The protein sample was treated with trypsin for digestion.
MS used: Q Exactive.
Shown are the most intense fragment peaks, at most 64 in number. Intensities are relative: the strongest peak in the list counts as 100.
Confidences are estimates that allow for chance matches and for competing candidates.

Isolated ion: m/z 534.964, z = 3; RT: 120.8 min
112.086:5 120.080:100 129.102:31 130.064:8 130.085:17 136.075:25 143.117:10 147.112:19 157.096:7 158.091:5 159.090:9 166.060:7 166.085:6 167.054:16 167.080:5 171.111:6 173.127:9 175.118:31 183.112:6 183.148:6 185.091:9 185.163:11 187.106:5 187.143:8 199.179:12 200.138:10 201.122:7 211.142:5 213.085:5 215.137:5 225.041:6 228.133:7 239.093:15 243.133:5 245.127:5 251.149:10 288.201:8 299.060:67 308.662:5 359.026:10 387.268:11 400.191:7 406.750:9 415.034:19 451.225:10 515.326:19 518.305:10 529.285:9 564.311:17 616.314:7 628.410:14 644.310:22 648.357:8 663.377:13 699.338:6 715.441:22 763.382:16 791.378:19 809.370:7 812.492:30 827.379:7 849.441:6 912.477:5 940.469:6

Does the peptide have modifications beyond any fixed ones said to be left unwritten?
No, there is none to report.

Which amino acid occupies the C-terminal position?
Residue: arginine (R).

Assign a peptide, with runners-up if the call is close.
#1 DQRPFFPSLQVIR | very high, 99%

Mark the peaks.
112.086 Imm-R-NH3, 120.080 Imm-F, 158.091 y1-NH3, 175.118 y1, 288.201 y2, 387.268 y3, 400.191 b3, 406.750 y7^2, 515.326 y4, 529.285 parent-NH3^3, 616.314 a5, 628.410 y5, 644.310 b5, 715.441 y6, 763.382 a6, 791.378 b6, 812.492 y7

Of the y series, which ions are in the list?
y1, y2, y3, y4, y5, y6 and y7.

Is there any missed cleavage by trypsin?
The peptide contains none.